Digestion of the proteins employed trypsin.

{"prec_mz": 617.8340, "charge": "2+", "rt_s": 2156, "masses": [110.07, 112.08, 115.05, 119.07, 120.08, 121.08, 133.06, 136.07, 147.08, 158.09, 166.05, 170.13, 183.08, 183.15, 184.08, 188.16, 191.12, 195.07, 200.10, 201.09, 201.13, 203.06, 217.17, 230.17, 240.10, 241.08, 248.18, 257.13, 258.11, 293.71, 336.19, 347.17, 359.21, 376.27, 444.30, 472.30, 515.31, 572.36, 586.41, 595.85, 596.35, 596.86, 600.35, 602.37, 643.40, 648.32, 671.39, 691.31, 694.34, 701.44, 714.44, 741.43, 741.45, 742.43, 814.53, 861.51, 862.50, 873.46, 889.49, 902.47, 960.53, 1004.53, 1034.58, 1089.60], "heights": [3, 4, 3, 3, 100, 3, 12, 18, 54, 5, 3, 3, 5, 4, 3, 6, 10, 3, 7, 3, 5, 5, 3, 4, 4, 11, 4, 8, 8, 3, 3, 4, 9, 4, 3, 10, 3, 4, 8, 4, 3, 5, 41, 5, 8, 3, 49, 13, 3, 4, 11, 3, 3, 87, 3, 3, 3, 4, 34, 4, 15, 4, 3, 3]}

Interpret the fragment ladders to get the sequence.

The precursor is at m/z 617.8340, its charge is 2+, and its neutral mass is 1233.653 Da.

b ions in order from the N-terminus, measured from a proton (1.007):
b1 359.21: +358.20 = E with the terminal +229.16
b2 472.30: +113.09 = L/I
b3 600.35: +128.05 = Q
b4 671.39: +71.04 = A
b5 742.43: +71.04 = A
b6 889.49: +147.06 = F
b7 960.53: +71.04 = A
Spacing between the final b ion and MH+ minus water: 256.12 = a gap consistent with Q + Q

What the steps support is [TMT6plex]-ELQAAFA<gap 256.12>; they leave the rest open. L is written for L/I.

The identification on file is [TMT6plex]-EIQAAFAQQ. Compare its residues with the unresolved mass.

QQ weighs 256.117, for the gap of 256.12.
Total: 1233.656 Da calculated, 1233.653 Da from the precursor.

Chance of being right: 99%
Fragment ions: y1 +Q at 147.08, b1 +[TMT6plex]-E at 359.21, b2 +I at 472.30, b3 +Q at 600.35, b4 +A at 671.39, b5 +A at 742.43, b6 +F at 889.49, b7 +A at 960.53, y2-18 at 257.13, y2-17 at 258.11, a2 at 444.30, a3 at 572.36, a4 at 643.40, a5 at 714.44, internal QA at 200.10, F immonium at 120.08